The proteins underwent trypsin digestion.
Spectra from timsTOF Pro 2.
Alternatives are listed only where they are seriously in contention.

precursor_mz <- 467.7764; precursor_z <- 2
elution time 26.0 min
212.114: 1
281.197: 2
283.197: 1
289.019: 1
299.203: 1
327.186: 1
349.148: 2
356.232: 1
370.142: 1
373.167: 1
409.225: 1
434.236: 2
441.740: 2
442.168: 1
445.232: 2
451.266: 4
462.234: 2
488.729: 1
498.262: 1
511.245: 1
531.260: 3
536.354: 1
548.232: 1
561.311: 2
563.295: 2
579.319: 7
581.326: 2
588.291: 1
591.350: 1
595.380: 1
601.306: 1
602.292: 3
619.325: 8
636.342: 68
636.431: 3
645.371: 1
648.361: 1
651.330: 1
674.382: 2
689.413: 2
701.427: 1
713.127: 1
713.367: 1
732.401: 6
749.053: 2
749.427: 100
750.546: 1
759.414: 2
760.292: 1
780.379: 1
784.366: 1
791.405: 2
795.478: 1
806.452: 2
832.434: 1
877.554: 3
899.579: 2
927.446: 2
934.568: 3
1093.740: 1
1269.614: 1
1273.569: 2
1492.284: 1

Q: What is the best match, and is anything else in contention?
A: GKLGQYIR, almost certain, 99%

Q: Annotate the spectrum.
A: 451.266 = y3, 579.319 = y4, 636.342 = y5, 749.427 = y6, 299.203 = b3, 356.232 = b4, 434.236 = y3-NH3, 561.311 = y4-H2O, 619.325 = y5-NH3, 732.401 = y6-NH3, 281.197 = b3-H2O, 349.148 = internal-GQY, 462.234 = internal-LGQY

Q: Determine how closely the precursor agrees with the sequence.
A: From the calculated m/z, 467.7771, an error of -1.4 ppm follows.

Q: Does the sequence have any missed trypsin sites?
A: 1, namely after K2.

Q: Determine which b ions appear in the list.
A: b3 and b4.